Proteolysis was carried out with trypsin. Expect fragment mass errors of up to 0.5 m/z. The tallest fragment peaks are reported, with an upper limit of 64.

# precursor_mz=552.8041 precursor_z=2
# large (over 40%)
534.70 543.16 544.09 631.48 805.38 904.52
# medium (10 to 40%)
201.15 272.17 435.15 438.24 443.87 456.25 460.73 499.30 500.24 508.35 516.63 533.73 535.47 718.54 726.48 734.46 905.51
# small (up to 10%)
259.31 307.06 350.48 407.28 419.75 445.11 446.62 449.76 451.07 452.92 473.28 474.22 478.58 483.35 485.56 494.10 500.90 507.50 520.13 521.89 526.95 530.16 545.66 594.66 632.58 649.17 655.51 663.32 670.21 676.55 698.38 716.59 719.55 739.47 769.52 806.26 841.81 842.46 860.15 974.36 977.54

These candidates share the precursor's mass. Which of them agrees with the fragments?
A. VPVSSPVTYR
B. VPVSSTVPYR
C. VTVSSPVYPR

VTVSSPVYPR, labeled C. b and y ion matches: 0 for A, 3 for B and 11 for C.

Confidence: 99%
Annotation:
ion	m/z
b2	201.15
y2 or a3	272.17
y3	435.15
y8-H2O++	443.87
y8++	452.92
b5-H2O	456.25
b5	474.22
precursor-H2O++	544.09
y5	631.48
y5 isotope	632.58
b7	670.21
y6	718.54
y6 isotope	719.55
y7	805.38
y7 isotope	806.26
y8	904.52
y8 isotope	905.51